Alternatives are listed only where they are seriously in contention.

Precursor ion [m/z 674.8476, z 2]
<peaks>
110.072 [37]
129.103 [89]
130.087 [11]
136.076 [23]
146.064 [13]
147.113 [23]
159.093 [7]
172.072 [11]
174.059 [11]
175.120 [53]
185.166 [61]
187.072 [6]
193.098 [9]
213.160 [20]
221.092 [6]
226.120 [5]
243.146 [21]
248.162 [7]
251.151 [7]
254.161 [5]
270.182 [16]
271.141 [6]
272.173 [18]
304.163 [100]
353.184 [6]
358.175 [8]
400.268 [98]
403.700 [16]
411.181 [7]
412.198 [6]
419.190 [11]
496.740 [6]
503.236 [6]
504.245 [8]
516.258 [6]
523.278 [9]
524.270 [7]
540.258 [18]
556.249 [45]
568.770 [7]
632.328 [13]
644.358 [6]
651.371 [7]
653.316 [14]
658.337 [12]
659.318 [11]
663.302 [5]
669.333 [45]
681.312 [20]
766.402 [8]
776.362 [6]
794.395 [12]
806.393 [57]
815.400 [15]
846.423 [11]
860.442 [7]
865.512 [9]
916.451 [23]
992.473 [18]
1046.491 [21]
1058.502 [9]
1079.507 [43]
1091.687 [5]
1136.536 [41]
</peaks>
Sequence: VIGYTGNEDPRK [very strong]
Formula: C58H93N17O20
Theoretical neutral mass: 1347.6783 Da
Ion assignments:
<peaks>
110.072 [37] ?
129.103 [89] y1-18
130.087 [11] y1-17
136.076 [23] immonium Y
146.064 [13] ?
147.113 [23] y1
159.093 [7] ?
172.072 [11] ?
174.059 [11] ?
175.120 [53] ?
185.166 [61] a2
187.072 [6] ?
193.098 [9] ?
213.160 [20] b2
221.092 [6] ?
226.120 [5] ?
243.146 [21] ?
248.162 [7] ?
251.151 [7] ?
254.161 [5] ?
270.182 [16] b3
271.141 [6] ?
272.173 [18] ?
304.163 [100] ?
353.184 [6] ?
358.175 [8] ?
400.268 [98] y3
403.700 [16] ?
411.181 [7] ?
412.198 [6] ?
419.190 [11] ?
496.740 [6] ?
503.236 [6] ?
504.245 [8] ?
516.258 [6] ?
523.278 [9] ?
524.270 [7] ?
540.258 [18] y9^2+
556.249 [45] ?
568.770 [7] y10^2+
632.328 [13] ?
644.358 [6] ?
651.371 [7] ?
653.316 [14] ?
658.337 [12] ?
659.318 [11] ?
663.302 [5] ?
669.333 [45] ?
681.312 [20] ?
766.402 [8] ?
776.362 [6] ?
794.395 [12] ?
806.393 [57] ?
815.400 [15] y7
846.423 [11] ?
860.442 [7] ?
865.512 [9] ?
916.451 [23] y8
992.473 [18] ?
1046.491 [21] b10
1058.502 [9] ?
1079.507 [43] y9
1091.687 [5] ?
1136.536 [41] y10
</peaks>

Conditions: The protease used was trypsin. Fragmentation was carried out by HCD.